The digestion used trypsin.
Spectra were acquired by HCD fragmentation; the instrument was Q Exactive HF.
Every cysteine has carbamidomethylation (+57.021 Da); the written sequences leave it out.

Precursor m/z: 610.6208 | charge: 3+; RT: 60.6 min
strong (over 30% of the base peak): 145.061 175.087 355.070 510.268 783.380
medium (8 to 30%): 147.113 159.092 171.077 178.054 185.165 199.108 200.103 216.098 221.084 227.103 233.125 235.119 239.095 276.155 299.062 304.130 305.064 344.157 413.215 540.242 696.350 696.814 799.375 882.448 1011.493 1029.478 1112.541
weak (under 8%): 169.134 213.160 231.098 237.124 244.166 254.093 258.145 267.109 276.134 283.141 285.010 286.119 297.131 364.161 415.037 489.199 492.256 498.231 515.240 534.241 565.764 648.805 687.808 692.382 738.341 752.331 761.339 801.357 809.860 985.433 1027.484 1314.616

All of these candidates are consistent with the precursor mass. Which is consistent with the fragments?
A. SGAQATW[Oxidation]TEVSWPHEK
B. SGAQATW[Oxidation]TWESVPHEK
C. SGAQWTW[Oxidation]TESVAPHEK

SGAQATW[Oxidation]TEVSWPHEK, labeled A. Looking at matched b and y ions, we get 13 for A, 10 for B and 7 for C.

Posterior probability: 90%
Assigned peaks:
147.113 → y1
276.155 → y2
413.215 → y3
510.268 → y4
696.350 → y5
783.380 → y6
882.448 → y7
1011.493 → y8
1112.541 → y9
1314.616 → y10
145.061 → b2
216.098 → b3
344.157 → b4
258.145 → y2-H2O
492.256 → y4-H2O
648.805 → y10-H2O(2+)
799.375 → y13-NH3(2+)
498.231 → b6-H2O
801.357 → b8-H2O
200.103 → internal AQ
231.098 → internal TE
235.119 → internal PH
267.109 → internal HE
276.134 → internal TW[Oxidation]-CO
286.119 → internal TW[Oxidation]-H2O
304.130 → internal TW[Oxidation]
364.161 → internal PHE
159.092 → imm. W